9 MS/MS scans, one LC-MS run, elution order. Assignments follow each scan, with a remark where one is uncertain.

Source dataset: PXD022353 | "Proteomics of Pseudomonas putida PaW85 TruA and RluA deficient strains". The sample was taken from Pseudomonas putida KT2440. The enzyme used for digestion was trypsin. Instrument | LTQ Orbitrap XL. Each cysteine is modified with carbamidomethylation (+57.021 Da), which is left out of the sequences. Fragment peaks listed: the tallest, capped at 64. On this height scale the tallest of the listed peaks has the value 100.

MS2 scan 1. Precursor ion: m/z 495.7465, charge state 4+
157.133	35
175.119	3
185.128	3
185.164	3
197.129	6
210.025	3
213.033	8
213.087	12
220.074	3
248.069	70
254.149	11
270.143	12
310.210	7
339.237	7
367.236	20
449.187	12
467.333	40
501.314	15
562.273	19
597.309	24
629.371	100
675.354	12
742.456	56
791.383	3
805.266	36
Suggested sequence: no peptide assigned

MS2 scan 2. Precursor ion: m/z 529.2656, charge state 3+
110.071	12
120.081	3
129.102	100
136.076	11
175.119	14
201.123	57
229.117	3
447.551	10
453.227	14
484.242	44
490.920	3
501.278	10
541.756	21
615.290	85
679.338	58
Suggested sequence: DIKFDMGRVEGYR
Certainty: 0.90
Bonds covered: 6 of 12
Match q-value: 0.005
Fragment assignments:
175.119 y1
484.242 y8++
541.756 y9++
615.290 y10++
679.338 y11++
453.227 y11+++
490.920 y12+++
229.117 b2
201.123 a2
120.081 immonium F
136.076 immonium Y

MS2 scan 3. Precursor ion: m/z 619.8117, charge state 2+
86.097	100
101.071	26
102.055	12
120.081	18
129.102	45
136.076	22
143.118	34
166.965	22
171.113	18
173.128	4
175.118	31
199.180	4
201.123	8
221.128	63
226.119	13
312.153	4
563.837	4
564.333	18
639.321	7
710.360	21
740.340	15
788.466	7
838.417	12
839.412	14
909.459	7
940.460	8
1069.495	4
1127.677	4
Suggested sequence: LSEAQAMAYVR
Certainty: 0.95
Bonds covered: 6 of 10
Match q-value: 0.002
Fragment assignments:
175.118 y1
639.321 y5
710.360 y6
838.417 y7
909.459 y8
201.123 b2
312.153 b3-H2O
173.128 a2
86.097 immonium L/I
101.071 immonium Q
102.055 immonium E
136.076 immonium Y

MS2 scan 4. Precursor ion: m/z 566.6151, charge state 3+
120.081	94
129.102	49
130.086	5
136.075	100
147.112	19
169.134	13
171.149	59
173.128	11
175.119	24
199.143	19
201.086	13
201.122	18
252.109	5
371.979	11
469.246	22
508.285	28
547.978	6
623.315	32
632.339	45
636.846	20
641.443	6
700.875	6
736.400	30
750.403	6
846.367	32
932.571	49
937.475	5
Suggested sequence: RM[Oxidation]SGLEDGVIDGLYR via the M+1 peak
Certainty: 0.80
Fragment assignments:
175.119 y1
508.285 y4
623.315 y5
736.400 y6
136.075 immonium Y

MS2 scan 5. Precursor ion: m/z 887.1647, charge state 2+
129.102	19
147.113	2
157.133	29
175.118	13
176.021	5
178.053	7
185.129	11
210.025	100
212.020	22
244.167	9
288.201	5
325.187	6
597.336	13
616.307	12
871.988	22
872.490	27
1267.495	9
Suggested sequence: no reliable match

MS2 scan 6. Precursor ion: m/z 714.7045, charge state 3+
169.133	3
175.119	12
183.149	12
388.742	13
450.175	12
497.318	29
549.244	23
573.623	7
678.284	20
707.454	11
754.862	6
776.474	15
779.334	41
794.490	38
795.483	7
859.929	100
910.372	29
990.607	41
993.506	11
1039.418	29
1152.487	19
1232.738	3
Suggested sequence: RIQVPISPVLEMTEVCDR
Certainty: 0.98
Bonds covered: 12 of 17
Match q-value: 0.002
Fragment assignments:
175.119 y1
450.175 y3
549.244 y4
678.284 y5
779.334 y6
910.372 y7
1039.418 y8
1152.487 y9
993.506 y17++
497.318 b4
707.454 b6
794.490 b7
990.607 b9
1232.738 b11
776.474 b7-H2O
388.742 b7-H2O++

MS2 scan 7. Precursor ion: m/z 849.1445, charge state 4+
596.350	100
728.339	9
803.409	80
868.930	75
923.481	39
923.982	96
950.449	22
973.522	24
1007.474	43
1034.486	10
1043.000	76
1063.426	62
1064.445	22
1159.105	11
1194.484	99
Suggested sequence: unassigned

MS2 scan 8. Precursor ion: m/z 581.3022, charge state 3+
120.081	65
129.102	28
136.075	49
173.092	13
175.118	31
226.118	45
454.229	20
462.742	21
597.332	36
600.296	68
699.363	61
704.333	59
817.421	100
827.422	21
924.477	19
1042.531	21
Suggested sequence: no reliable match

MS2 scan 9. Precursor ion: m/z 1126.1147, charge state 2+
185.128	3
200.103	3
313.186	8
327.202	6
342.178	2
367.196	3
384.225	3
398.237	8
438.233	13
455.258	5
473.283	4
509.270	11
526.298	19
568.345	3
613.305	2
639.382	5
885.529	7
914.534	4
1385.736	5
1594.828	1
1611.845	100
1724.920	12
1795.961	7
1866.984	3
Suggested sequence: NGLGIALLPESADDGERRLVR
Certainty: 0.85
Bonds covered: 5 of 20
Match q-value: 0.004
Fragment assignments:
885.529 y7
342.178 b4
455.258 b5
526.298 b6
639.382 b7
1594.828 y14-H2O
438.233 b5-NH3
509.270 b6-NH3
Probably mixed in: QALAAALPEGTLNDWLLGQIR, charge 2, m/z 1125.62; its peaks: b2 200.103, b3 313.186, b4 384.225, y4 473.283, y14 1611.845, y16 1795.961